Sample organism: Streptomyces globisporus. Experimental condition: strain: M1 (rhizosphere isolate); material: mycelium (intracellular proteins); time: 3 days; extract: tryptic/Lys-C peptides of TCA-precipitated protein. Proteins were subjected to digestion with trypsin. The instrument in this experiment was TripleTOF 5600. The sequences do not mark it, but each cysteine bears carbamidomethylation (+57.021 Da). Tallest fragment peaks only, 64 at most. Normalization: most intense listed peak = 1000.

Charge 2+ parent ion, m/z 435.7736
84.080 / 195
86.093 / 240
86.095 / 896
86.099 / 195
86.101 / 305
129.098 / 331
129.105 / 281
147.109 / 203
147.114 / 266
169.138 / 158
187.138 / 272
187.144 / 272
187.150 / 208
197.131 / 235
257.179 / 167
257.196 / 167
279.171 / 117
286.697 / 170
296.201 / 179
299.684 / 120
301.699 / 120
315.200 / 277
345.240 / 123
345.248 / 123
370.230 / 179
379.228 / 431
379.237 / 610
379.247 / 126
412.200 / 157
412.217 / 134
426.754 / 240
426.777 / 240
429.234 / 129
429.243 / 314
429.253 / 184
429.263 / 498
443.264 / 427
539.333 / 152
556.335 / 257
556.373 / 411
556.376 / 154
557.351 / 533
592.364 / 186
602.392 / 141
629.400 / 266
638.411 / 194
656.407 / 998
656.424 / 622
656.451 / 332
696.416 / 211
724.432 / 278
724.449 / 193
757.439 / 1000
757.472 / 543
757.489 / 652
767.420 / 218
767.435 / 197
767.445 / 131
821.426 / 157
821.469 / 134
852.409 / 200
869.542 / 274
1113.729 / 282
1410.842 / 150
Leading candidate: ITVKNPAK
Confidence: very high
Modifications: none
Formula: C39H71N11O11
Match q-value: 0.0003
Measured neutral mass: 869.533 Da
Residues whose order the peaks leave open: P6-A7
Fragment matches:
mz,ion
147.114,y1
315.200,y3
429.243,y4
557.351,y5
279.171,y5++
656.407,y6
757.439,y7
379.228,y7++
556.335,b5
724.432,b7
412.217,y4-NH3
370.230,y7-H2O++
197.131,b2-H2O
296.201,b3-H2O
187.144,a2
426.777,prec-H2O++
84.080,immonium K-NH3
86.095,immonium L/I